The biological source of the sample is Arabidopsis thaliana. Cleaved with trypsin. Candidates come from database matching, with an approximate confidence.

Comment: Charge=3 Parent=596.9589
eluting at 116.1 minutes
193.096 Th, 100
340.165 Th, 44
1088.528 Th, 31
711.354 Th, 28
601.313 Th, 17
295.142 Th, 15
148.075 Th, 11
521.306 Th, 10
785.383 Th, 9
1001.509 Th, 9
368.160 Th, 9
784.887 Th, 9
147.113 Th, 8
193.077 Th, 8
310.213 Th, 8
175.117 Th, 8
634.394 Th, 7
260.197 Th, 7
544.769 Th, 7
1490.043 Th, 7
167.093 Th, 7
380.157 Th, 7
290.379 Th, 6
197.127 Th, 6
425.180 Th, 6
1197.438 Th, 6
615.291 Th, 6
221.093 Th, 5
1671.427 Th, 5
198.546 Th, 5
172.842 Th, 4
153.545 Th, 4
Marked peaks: y1 = 147.113, y2 = 260.197, y4 = 521.306, y5 = 634.394, y8 = 1001.509, y9 = 1088.528, y9(2+) = 544.769, y10(2+) = 601.313, y12(2+) = 711.354, y13(2+) = 784.887, b1 = 221.093, b2 = 368.160, b3 = 425.180, a1 = 193.096, a2 = 340.165, y13(2+) iso1 = 785.383
Best candidate: (cam)-YFGYISDDHINFLK
Probability correct: 0.85
Other possibilities: something unlisted, 0.15
Mods: carbamidomethylation on the N-terminus
Molecular formula: C85H117N19O24
Calculated monoisotopic mass: 1787.8519 Da
Precursor mass error: +1.7 ppm
Cleavages seen: 10 of 13
Residues whose order the peaks leave open: D7-H9, N11-F12